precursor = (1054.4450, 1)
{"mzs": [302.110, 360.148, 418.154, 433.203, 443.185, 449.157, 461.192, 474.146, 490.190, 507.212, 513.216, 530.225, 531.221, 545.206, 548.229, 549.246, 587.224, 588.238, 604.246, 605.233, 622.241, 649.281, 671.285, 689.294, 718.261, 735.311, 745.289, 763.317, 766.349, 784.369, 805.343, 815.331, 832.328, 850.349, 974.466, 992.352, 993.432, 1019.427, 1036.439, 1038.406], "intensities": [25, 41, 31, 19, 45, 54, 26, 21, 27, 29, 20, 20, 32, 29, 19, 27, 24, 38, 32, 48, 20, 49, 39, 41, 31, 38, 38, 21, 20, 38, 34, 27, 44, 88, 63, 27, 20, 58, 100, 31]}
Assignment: STMLDTNSW (very strong)
Modifications: none
Molecular formula: C44H67N11O17S
Calculated mass: 1053.4437 Da
Error: -5.7 ppm
Cleavages seen: 6 of 8
From protein: GPI inositol-deacylase (PGAP1, Q75T13)
Location: 388-396
Stretches of unproven order: S1-M3
Annotation:
- 507.212: y4
- 622.241: y5
- 735.311: y6
- 433.203: b4
- 548.229: b5
- 649.281: b6
- 763.317: b7
- 850.349: b8
- 490.190: y4-NH3
- 530.225: b5-H2O
- 832.328: b8-H2O
- 1036.439: precursor-H2O
- 360.148: internal MLD
- 418.154: internal DTNS
- 461.192: internal TMLD

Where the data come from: Species: Homo sapiens. Recorded for this sample: material: pleural effusion cells; clinical group: epithelioid malignant pleural mesothelioma; extract: HLA class I peptides (W6/32 immunoprecipitation). Enzyme: none (no digestion step). Spectra from Bruker Daltonics timsTOF series.